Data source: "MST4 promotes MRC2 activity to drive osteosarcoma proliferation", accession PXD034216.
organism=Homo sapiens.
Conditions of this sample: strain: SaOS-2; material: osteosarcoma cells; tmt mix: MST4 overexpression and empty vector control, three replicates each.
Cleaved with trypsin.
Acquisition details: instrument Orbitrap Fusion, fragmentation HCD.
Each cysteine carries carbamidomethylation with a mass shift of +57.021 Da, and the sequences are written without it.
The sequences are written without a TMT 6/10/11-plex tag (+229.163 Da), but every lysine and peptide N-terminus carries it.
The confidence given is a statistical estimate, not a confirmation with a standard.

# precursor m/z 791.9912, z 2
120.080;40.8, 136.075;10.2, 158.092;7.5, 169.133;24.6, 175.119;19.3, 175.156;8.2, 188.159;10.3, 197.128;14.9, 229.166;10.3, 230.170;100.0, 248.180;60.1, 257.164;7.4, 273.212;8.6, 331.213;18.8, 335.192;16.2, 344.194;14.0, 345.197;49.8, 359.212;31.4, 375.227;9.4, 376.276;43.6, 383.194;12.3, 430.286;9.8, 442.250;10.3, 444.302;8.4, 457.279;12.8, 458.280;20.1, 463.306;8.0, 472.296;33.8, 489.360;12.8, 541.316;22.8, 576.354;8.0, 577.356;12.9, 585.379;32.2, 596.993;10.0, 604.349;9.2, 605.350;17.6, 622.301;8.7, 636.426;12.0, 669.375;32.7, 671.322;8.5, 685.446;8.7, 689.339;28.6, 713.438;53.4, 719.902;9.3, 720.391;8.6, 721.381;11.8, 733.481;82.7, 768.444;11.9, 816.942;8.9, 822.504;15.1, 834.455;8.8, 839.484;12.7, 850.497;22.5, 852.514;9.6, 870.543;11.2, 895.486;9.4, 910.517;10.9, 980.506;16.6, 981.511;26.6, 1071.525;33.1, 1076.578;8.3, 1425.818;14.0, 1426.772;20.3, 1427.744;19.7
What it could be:
- ELLQHPFLK, probability 0.99
Modifications: only the fixed ones; Intensity explained: 42%; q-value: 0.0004; Neutral mass: 1581.968 Da; Residues the ladder does not order: none
Ions assigned: F immonium 120.080, cleaved tag 230.170, a1 331.213, b1 359.212, y1 376.276, a2 444.302, b2 472.296, y2 489.360, b3 585.379, b8++ 604.349, y3 636.426, a4 685.446, b4 713.438, y4 733.481, a5 822.504, b5 850.497, y5 870.543